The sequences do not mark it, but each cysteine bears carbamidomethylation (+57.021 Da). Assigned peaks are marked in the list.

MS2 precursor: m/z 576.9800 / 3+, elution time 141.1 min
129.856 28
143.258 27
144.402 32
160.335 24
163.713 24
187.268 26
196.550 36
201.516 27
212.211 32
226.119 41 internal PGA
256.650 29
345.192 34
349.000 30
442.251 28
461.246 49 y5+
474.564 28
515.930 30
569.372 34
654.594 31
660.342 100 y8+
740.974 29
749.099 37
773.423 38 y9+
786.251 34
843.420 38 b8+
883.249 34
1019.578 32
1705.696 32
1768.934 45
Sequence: EVELPGAFILGAAGAASR
Confidence: tentative, 60%
Not ruled out: none close

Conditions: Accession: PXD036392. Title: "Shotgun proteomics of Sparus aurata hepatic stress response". Sample origin: Sparus aurata. The protease here was trypsin. The instrument used was Q Exactive.